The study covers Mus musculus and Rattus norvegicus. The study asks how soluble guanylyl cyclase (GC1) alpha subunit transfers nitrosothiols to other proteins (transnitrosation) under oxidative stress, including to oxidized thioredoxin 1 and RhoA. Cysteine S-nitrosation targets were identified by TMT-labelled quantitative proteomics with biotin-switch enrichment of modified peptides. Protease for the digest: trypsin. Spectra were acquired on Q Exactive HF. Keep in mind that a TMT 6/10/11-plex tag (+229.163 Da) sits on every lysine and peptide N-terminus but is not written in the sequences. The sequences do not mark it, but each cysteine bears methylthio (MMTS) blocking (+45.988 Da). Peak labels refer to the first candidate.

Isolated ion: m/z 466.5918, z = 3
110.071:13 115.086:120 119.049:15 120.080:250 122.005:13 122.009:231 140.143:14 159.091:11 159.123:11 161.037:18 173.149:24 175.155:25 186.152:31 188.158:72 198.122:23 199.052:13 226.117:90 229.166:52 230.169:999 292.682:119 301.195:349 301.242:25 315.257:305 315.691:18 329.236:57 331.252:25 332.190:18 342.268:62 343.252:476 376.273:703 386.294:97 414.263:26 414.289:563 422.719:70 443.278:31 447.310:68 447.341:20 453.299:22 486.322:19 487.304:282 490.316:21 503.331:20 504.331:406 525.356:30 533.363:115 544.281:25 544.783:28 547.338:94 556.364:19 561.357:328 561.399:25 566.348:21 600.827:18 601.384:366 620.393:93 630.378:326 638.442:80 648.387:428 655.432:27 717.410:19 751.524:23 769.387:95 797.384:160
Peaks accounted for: y1 +K at 376.273, y2 +Q at 504.331, y3 +P at 601.384, y3++ at 301.195, b1 +I at 343.252, b2 +A at 414.289, b3 +F at 561.357, b4 +S at 648.387, b5 +C at 797.384, y2-H2O at 486.322, y2-NH3 at 487.304, y3-NH3++ at 292.682, b4-H2O at 630.378, a1 at 315.257, a2 at 386.294, a3 at 533.363, a4 at 620.393, a5 at 769.387, internal PQ-CO at 198.122, internal PQ at 226.117, imm(F) at 120.080, intact tag at 230.169
Assignment: IAFSCPQK
ID confidence: very strong, 99%
Modifications: only the fixed ones
Formula: C57[13C]8H106N12[15N]2O15S2
Theoretical neutral mass: 1396.7613 Da
Precursor error: -5.5 ppm
Intensity explained: 81%
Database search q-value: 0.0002
Observed mass: 1396.754 Da
Residues whose order the peaks leave open: none